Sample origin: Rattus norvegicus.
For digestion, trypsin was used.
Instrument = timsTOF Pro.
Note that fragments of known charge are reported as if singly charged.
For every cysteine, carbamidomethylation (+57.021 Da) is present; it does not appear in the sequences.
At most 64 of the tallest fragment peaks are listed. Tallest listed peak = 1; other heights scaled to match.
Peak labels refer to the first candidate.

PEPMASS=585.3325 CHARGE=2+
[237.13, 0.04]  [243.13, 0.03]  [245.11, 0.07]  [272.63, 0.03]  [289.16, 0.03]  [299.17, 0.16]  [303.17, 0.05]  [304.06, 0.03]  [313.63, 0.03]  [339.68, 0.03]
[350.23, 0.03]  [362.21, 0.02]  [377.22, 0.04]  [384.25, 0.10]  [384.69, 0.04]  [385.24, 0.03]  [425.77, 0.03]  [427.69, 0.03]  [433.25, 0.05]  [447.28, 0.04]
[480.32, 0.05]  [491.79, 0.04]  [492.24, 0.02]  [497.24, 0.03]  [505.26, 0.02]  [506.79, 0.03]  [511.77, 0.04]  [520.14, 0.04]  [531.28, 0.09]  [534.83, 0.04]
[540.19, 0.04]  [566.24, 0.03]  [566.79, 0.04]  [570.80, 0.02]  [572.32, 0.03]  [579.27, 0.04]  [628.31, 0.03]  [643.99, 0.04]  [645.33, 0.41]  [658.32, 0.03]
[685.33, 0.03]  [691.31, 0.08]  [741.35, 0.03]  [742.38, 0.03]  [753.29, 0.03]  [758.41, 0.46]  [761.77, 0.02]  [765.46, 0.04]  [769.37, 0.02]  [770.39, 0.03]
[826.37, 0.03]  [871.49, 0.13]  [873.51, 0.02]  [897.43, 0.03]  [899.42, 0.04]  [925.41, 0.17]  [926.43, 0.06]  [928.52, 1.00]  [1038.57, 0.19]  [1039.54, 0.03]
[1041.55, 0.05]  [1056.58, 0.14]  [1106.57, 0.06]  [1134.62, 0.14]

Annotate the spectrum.
ion	m/z
y2+	303.17
y4+	531.28
y5+	645.33
y6+	758.41
y7+	871.49
y8+	928.52
y9+	1056.58
b3+	299.17
y5-NH3+	628.31
y9-H2O+	1038.57
y9-NH3+	1039.54

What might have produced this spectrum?
LQGLINDLQR - 99%

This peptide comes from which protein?
Desmoplakin (Dsp, F1LMV6), residues 1773 to 1782.

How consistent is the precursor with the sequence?
Theory gives m/z 585.3355; the error is then -5.1 ppm.

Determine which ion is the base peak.
Ion y8+ is the peak at m/z 928.52: the last 8 residues (GLINDLQR), charge 1+.

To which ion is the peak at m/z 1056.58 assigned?
m/z 1056.58 is assigned as y9+, that is, the last 9 residues (QGLINDLQR), charge 1+.